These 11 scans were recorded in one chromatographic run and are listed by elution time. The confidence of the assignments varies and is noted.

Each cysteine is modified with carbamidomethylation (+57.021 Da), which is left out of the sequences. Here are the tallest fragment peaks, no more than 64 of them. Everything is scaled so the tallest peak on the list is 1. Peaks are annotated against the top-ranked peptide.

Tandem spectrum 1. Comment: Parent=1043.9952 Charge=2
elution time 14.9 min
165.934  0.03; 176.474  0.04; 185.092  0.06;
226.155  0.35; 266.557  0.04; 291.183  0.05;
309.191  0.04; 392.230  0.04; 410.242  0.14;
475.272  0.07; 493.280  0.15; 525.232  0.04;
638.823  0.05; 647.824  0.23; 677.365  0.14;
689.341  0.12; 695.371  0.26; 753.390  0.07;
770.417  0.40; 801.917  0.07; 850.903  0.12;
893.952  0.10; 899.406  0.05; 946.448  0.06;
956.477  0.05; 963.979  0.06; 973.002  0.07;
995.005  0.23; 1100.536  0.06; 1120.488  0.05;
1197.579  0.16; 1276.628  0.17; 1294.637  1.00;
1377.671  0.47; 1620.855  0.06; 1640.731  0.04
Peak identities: 770.42 y7+, 956.48 y9+ +GE, 1100.54 y11+ +GS, 1197.58 y12+ +P, 1294.64 y13+ +P, 647.82 y13++, 850.90 y16++ +PKT[Phospho], 753.39 y7-NH3+, 1276.63 y13-H2O+, 638.82 y13-H2O++, 1377.67 y14-H3PO4+, 689.34 y14-H3PO4++, 801.92 y16-H3PO4++, 893.95 y18-H3PO4++, 185.09 b2-H2O+, 695.37 b7-H3PO4+, 995.01 precursor-H3PO4++, 226.16 internal-PK, 410.24 internal-PSPK, 525.23 internal-PPGSGE
Call: TTPSPKT[Phospho]PPGSGEPPKSGER
Match probability: 0.90
Mods: phosphorylation on T7
Intensity explained: 81%
Cleavages seen: 6 of 19
Stretches of unproven order: T1-S4, P5-T7, G10-S11, G12-E13, P14-R20

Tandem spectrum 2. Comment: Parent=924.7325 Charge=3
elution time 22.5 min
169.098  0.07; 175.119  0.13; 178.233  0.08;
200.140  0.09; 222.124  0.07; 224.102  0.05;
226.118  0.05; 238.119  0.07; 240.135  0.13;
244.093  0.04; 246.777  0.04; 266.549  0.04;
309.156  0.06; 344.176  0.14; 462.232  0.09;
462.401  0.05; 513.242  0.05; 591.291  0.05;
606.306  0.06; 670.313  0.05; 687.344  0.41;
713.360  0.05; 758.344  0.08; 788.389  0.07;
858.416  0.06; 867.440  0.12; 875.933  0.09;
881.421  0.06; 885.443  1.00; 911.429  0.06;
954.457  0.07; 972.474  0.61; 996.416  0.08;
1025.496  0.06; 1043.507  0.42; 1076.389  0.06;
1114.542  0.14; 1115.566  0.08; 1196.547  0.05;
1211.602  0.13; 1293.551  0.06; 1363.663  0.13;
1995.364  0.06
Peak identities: 175.12 y1+ +R, 462.23 y4+ +SAE, 687.34 y6+ +PQ, 344.18 y6++, 788.39 y7+ +T, 885.44 y8+ +P, 972.47 y9+ +S, 1043.51 y10+ +A, 1114.54 y11+ +A, 1211.60 y12+ +P, 606.31 y12++, 200.14 b2+ +AK, 1293.55 b12+, 670.31 y6-NH3+, 867.44 y8-H2O+, 954.46 y9-H2O+, 1025.50 y10-H2O+, 169.10 internal-PA, 226.12 internal-PQ, 240.14 internal-PAA
Call: AKPAAQS[Phospho]EEETATS[Phospho]PAASPTPQSAER
Match probability: 0.50
Alternatives: AKPAAQSEEET[Phospho]ATS[Phospho]PAASPTPQSAER (0.15); AKPAAQSEEETAT[Phospho]S[Phospho]PAASPTPQSAER (0.10); AKPAAQS[Phospho]EEETAT[Phospho]SPAASPTPQSAER (0.05)

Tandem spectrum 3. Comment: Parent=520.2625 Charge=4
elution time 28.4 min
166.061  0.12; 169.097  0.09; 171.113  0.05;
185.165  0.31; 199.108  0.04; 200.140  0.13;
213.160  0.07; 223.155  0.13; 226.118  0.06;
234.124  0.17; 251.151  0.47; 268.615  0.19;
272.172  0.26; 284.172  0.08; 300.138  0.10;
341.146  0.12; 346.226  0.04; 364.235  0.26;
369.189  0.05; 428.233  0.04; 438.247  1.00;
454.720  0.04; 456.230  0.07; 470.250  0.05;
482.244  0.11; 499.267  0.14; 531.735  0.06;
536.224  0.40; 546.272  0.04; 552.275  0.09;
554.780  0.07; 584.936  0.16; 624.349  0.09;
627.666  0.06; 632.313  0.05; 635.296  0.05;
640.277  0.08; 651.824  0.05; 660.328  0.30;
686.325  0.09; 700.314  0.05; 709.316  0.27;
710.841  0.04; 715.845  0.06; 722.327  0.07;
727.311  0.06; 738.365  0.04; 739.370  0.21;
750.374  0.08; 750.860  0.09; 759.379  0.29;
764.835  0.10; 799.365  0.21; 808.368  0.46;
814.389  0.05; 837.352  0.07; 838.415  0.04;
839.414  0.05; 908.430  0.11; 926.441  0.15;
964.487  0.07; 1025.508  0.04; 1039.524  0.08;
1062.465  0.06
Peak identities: 284.17 y2+ +HK, 470.25 y3+ +W, 686.33 y5+ +SE, 814.39 y6+ +Q, 1039.52 y8+ +PK, 709.32 y11++ +PNS[Phospho], 808.37 y13++ +PT, 584.94 y14+++ +H, 660.33 y16+++ +IL, 213.16 b2+ +VI, 554.78 y9-H3PO4++, 700.31 y11-H2O++, 759.38 y13-H3PO4++, 799.37 y13-H2O++, 185.17 a2+, 364.24 internal-ILH
Call: VILHPTPNS[Phospho]PKQSEWHK
Match probability: 0.99
Mods: phosphorylation on S9
Intensity explained: 33%
Cleavages seen: 10 of 16
Stretches of unproven order: P5-T6, P7-S9, P10-K11, S13-E14, H16-K17

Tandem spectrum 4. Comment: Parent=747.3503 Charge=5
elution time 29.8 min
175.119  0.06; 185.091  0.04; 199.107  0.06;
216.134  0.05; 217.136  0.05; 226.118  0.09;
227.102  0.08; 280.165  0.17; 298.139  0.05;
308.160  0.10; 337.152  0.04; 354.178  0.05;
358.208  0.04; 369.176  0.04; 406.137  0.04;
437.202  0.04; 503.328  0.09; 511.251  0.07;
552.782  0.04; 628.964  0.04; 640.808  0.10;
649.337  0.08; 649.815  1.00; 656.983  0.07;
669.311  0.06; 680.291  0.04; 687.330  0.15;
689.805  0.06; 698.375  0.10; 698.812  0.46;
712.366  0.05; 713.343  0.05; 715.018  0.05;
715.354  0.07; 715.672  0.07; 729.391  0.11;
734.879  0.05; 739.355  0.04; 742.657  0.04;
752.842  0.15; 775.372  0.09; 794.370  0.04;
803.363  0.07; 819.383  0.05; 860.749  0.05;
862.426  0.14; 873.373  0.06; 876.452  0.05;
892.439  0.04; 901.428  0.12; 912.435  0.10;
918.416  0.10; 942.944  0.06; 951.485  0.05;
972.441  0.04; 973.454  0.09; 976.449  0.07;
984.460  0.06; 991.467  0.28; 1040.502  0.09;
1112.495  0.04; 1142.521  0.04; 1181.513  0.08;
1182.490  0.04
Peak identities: 918.42 y8+, 1142.52 y10+ +SH, 752.84 y14++, 803.36 y15++ +T, 901.43 y17++ +PV, 687.33 b6+, 912.44 b8+ +PQ, 1040.50 b9+ +Q, 669.31 b12++ +PEA, 794.37 y15-H2O++, 942.94 y18-H3PO4++
Call: KAQEETPQQPEAAAAVTT[Phospho]PVTPAGHSHPETNSNEK
Match probability: 0.85
Mods: phosphorylation on T18
Intensity explained: 17%
Cleavages seen: 9 of 34
Stretches of unproven order: K1-T6, P7-Q8, P10-A12, A13-T18, P19-V20, P22-H25, S26-H27, P28-K35

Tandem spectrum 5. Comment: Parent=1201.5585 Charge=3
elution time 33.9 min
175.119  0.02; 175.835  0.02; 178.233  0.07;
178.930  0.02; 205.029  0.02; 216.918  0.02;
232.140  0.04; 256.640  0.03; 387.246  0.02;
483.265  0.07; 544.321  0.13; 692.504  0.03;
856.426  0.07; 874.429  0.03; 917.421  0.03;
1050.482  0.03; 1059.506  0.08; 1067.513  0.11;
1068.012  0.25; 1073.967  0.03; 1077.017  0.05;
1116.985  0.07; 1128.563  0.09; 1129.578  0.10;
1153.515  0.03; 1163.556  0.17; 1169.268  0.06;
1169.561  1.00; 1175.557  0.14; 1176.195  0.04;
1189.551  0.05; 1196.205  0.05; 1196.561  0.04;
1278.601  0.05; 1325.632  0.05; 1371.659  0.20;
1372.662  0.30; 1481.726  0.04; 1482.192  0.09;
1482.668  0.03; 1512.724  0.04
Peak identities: 175.12 y1+ +R, 232.14 y2+ +G, 544.32 y5+ +PSK, 483.27 b5+, 1128.56 b12+, 1371.66 b15+ +GAD, 856.43 y9-H3PO4+, 1067.51 y21-H3PO4++, 1068.01 y21-H3PO4++ 13C, 1372.66 b15+ 13C
Call: ASAPRPPPAPADGADPAPVEESEARPDGEGS[Phospho]PSKGR
Match probability: 0.50
Alternatives: ASAPRPPPAPADGADPAPVEES[Phospho]EARPDGEGSPSKGR (0.05)

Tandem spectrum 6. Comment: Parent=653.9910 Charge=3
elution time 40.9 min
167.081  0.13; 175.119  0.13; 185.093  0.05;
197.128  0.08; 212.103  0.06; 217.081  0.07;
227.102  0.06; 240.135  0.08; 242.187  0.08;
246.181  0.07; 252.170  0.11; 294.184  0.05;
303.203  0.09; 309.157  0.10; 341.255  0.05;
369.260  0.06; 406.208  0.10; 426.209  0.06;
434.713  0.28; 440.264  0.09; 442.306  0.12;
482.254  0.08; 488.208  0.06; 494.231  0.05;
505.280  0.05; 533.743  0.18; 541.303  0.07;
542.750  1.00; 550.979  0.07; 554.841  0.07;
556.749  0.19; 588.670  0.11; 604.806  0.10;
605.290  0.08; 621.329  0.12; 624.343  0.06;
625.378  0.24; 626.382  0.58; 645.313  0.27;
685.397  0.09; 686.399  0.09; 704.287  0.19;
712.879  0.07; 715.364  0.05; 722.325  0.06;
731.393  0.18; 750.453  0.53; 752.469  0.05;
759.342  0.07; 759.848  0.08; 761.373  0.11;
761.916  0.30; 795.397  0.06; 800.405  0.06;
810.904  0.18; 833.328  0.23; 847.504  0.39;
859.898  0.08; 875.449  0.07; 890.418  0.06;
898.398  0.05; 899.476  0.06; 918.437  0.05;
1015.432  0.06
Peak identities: 246.18 y2+ +VK, 303.20 y3+ +G, 731.39 y7+, 898.40 y8+ +S[Phospho], 556.75 y10++ +DV, 859.90 y15++, 242.19 b2+ +LK, 341.26 b3+ +V, 482.25 b8++, 309.16 y6-NH3++, 800.41 y8-H3PO4+, 899.48 y9-H3PO4+, 761.37 y14-H3PO4++, 810.90 y15-H3PO4++, 621.33 precursor-H3PO4+++
Call: LKVIRS[Phospho]ADVS[Phospho]PTTEGVK
Match probability: 0.99
Mods: phosphorylation on S6 and phosphorylation on S10
Intensity explained: 18%
Cleavages seen: 8 of 16
Stretches of unproven order: L1-K2, I4-A7, P11-E14, V16-K17

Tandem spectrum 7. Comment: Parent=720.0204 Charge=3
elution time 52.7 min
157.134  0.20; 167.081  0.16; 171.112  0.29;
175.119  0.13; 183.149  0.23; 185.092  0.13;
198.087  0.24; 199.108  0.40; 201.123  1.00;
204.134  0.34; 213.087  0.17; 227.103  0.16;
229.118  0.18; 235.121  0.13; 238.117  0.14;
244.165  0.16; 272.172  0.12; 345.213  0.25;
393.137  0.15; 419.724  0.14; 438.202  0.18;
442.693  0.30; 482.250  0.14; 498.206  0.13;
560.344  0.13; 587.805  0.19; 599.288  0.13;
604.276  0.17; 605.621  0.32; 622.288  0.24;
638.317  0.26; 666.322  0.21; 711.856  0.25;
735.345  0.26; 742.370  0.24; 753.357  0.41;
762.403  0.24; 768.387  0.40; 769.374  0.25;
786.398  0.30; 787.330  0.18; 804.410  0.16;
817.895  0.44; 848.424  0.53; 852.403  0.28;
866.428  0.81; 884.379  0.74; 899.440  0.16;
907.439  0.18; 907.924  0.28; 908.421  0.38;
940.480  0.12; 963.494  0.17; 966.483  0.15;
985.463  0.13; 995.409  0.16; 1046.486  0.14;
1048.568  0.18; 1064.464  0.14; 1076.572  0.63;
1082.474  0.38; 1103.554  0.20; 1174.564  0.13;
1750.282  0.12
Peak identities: 345.21 y3+ +PTK, 787.33 y7+, 884.38 y8+ +P, 442.69 y8++, 1082.47 y10+ +PT, 666.32 b6+, 753.36 b7+ +S, 866.43 b8+ +L, 963.49 b9+ +P, 482.25 b9++, 1076.57 b10+ +L, 907.44 b17++, 786.40 y8-H3PO4+, 1064.46 y10-H2O+, 735.35 b7-H2O+, 848.42 b8-H2O+, 157.13 a2+
Call: ALEQSHSLPLPTPSSTS[Phospho]PTK
Match probability: 0.60
Alternatives: ALEQSHSLPLPTPSST[Phospho]SPTK (0.10); ALEQSHSLPLPTPSS[Phospho]TSPTK (0.10)

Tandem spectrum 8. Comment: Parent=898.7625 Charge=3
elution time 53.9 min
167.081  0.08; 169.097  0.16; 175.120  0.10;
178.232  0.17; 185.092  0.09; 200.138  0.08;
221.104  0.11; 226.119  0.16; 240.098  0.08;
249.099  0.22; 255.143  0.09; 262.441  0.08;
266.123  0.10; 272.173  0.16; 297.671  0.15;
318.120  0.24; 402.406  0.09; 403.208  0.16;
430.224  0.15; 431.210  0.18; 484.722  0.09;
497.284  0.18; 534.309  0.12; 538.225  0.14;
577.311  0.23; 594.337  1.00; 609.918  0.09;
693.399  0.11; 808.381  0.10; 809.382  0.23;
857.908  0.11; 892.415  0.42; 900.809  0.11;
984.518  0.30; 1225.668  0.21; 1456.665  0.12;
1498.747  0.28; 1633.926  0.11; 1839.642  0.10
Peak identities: 175.12 y1+ +R, 272.17 y2+ +P, 497.28 y4+ +PQ, 594.34 y5+ +P, 297.67 y5++, 693.40 y6+ +V, 984.52 y8+ +YQ, 1225.67 y11+ +GAL, 1498.75 y14+ +GTD, 266.12 b2+ +QH, 255.14 y2-NH3+, 577.31 y5-NH3+, 249.10 b2-NH3+, 167.08 internal-PS-H2O, 185.09 internal-PS, 226.12 internal-PQ, 538.23 internal-PSSEH
Call: QHS[Phospho]LPSSEHLGTDGALYQVPPQPR
Match probability: 0.40
Alternatives: QHSLPS[Phospho]SEHLGTDGALYQVPPQPR (0.25); QHSLPSS[Phospho]EHLGTDGALYQVPPQPR (0.25)

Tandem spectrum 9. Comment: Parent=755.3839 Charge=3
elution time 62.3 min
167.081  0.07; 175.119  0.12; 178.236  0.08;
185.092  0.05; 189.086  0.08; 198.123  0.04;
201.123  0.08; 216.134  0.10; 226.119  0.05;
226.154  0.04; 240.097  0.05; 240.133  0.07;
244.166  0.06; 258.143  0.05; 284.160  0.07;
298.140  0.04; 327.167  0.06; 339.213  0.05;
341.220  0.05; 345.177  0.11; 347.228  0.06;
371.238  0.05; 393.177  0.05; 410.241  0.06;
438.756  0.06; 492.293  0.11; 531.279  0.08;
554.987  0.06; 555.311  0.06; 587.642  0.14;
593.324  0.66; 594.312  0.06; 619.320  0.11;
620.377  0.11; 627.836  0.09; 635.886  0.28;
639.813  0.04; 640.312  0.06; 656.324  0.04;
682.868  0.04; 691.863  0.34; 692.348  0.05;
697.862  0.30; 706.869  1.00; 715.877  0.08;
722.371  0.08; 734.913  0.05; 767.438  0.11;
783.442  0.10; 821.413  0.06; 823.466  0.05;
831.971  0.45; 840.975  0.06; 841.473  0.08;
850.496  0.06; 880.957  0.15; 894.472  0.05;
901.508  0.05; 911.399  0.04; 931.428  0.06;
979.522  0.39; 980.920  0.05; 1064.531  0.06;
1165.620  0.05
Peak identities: 175.12 y1+ +R, 371.24 y3+ +PV, 850.50 y7+, 635.89 y11++, 880.96 y15++, 189.09 b2+ +TS, 734.91 y13-H3PO4++, 783.44 y14-H3PO4++, 831.97 y15-H3PO4++, 284.16 b3-H2O+
Call: TSISDPPES[Phospho]PPLLPPREPVR
Match probability: 0.90
Mods: phosphorylation on S9
Intensity explained: 19%
Cleavages seen: 6 of 19
Stretches of unproven order: T1-S2, I3-D5, P6-S9, P10-L13, P14-E17, P18-V19

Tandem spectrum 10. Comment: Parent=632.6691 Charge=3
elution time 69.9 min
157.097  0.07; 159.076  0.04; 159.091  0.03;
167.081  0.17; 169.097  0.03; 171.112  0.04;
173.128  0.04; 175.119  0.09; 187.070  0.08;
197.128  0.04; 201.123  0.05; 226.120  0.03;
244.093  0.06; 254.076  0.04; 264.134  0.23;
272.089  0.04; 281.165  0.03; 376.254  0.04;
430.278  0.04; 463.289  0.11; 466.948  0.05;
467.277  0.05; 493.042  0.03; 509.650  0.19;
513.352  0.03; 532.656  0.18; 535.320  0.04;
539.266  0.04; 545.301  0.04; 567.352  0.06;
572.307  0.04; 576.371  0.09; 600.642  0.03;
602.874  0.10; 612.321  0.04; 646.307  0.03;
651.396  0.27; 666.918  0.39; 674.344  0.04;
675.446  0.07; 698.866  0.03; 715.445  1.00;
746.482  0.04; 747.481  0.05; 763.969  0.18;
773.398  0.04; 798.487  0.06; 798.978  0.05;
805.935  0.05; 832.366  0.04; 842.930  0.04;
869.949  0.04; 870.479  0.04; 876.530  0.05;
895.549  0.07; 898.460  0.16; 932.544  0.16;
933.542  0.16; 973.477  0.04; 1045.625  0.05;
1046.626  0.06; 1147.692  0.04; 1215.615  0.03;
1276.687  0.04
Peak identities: 513.35 y4+, 895.55 y7+ +PWV, 666.92 y11++, 715.45 y12++ +P, 763.97 y13++ +P, 509.65 y13+++, 798.98 y14-NH3++, 272.09 b3-H3PO4+, 159.09 Imm-W
Call: S[Phospho]DSPPAPLRPWVPLRK
Match probability: 0.60
Alternatives: SDS[Phospho]PPAPLRPWVPLRK (0.30)
Likely interfering peptide: VGEGFEETLGEAVISTKK (3+), giving 157.10 b2+, 376.25 y3+, 463.29 y4+, 576.37 y5+, 746.48 y7+, 932.54 y9+, 1045.63 y10+

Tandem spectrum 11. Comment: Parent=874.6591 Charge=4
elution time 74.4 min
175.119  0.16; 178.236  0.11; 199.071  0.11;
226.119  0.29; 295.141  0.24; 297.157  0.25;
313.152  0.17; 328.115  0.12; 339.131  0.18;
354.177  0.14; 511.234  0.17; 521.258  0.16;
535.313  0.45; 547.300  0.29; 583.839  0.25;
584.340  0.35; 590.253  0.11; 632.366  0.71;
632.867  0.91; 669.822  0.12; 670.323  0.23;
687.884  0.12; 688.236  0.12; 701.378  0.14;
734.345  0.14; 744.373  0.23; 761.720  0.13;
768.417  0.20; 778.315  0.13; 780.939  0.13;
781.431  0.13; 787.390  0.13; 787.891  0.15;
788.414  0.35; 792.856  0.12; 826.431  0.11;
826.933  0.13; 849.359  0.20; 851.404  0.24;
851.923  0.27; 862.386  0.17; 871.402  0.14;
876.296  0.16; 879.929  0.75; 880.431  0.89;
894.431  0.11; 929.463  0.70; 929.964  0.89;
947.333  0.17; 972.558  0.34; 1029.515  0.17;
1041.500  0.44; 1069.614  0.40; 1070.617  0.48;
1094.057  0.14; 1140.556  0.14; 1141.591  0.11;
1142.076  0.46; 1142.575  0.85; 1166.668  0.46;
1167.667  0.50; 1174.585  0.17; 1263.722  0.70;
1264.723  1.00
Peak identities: 175.12 y1+ +R, 547.30 y5+, 972.56 y9+, 1069.61 y10+ +P, 535.31 y10++, 1166.67 y11+ +P, 583.84 y11++, 1263.72 y12+ +P, 632.37 y12++, 744.37 b6+, 687.88 y13-NH3++, 1041.50 b9-H3PO4+, 521.26 b9-H3PO4++, 226.12 internal-GPA, 297.16 internal-PAQ, 354.18 internal-GPAQ, 584.34 y11++ 13C, 632.87 y12++ 13C, 1070.62 y10+ 13C, 1167.67 y11+ 13C, 1264.72 y12+ 13C
Call: FPVREDLS[Phospho]DVTDEDT[Phospho]GPAQPPPPSKLPGAFR
Match probability: 0.60
Alternatives: FPVREDLS[Phospho]DVT[Phospho]DEDTGPAQPPPPSKLPGAFR (0.30)

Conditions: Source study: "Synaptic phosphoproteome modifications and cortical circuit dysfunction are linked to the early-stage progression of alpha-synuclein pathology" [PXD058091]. The sample was obtained from Mus musculus. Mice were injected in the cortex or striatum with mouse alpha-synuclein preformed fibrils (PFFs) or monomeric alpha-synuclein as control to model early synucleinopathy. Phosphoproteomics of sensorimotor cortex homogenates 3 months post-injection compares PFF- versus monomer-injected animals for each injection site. Conditions of this sample: strain: C57; material: sensorimotor cortex homogenate; treatment: monomeric alpha-synuclein (control); time: 3 months post-injection; extract: phosphopeptide enrichment (PolyMAC). Proteolysis: trypsin. The instrument in this experiment was Orbitrap Fusion Lumos; ions were fragmented by HCD.